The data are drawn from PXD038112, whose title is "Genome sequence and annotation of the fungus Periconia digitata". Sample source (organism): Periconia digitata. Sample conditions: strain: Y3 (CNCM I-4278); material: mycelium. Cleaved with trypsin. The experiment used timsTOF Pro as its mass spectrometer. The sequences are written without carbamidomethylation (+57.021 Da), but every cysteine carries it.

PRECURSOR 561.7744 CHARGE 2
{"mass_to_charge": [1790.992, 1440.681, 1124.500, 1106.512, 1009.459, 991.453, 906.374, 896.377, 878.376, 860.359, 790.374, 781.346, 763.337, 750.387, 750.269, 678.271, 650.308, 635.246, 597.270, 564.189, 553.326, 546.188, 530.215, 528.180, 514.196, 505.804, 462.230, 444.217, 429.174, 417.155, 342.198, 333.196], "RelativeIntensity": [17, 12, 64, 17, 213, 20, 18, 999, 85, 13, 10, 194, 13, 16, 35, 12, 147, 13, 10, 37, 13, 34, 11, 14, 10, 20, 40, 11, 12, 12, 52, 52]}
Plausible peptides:
1. LLDMSTEWK, probability 99%
Chemical formula: C50H79N11O16S
Monoisotopic mass: 1121.5427 Da
Precursor mass error: -7.5 ppm
Species: Periconia digitata
Cleavage: one end was not made by the enzyme
Order taken from the database: S5-T6, W8-K9
Assignments:
896.377  y7
1009.459  y8
781.346  y6
650.308  y5
878.376  y7-H2O
342.198  b3
333.196  y2
462.230  y3
991.453  y8-H2O
763.337  y6-H2O
444.217  y3-H2O
790.374  b7